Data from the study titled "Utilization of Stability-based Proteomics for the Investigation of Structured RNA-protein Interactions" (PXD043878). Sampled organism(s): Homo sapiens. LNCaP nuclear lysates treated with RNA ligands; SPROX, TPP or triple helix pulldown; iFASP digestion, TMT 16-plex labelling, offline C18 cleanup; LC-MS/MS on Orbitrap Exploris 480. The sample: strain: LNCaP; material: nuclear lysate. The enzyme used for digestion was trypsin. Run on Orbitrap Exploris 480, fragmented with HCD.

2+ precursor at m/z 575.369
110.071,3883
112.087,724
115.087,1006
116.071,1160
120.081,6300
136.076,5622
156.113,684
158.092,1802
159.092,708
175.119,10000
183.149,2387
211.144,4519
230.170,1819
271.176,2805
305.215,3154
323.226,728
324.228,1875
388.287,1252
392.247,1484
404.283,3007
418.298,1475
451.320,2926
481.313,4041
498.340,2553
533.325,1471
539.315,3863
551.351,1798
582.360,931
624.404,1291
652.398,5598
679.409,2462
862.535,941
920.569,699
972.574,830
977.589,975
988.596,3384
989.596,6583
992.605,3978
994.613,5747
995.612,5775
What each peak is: 175.119 (y1 +R); 498.340 (y4 +PLI); 392.247 (b1 +(tmtpro)-S); 539.315 (b2 +F); 652.398 (b3 +L); 862.535 (b5 +PL); 158.092 (y1-NH3); 271.176 (y2-NH3); 481.313 (y4-NH3); 624.404 (a3); 324.228 (internal LPL); 112.087 (Imm-R-NH3); 120.081 (Imm-F); 305.215 (whole tag)
Peptide candidates:
#1 (tmtpro)-SFLPLIR, strong
PTMs: a TMTpro tag on the N-terminus
Elemental formula: C49[13C]7H93N11[15N]2O12
Backbone bonds with an ion: 5 of 6
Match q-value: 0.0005